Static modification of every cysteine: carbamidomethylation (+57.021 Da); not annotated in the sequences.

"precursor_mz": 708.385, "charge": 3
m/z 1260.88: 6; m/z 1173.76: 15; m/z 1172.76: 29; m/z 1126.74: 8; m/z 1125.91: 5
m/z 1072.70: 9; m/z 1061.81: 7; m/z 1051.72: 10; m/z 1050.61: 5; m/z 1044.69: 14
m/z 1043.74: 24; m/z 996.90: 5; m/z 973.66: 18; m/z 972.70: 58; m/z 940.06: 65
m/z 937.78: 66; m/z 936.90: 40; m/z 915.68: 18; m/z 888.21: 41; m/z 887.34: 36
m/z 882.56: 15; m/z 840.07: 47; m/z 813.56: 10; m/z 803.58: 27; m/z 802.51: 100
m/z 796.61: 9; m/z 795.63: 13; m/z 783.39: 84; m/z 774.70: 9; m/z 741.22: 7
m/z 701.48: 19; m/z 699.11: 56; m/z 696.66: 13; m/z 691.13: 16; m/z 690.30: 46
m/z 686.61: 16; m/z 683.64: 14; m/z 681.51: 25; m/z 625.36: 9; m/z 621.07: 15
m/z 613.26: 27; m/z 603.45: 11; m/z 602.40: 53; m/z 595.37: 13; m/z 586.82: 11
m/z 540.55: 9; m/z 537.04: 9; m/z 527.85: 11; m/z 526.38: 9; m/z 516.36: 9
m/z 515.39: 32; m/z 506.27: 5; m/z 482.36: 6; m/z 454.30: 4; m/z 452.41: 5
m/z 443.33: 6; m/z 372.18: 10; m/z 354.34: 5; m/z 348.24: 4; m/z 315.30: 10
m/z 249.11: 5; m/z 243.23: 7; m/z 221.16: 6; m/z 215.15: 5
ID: unidentified
Precursor neutral mass: 2122.133 Da

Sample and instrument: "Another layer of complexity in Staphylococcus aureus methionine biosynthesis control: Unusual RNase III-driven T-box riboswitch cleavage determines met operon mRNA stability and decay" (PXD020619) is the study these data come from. The sample analysed here came from Staphylococcus aureus subsp. aureus str. Newman. The sample: strain: Newman; material: cells; medium: chemically defined medium without methionine; treatment: methionine addition after methionine deprivation; dose: 10 mM methionine. Cleaved with trypsin. Expect fragment mass errors of up to 0.5 m/z.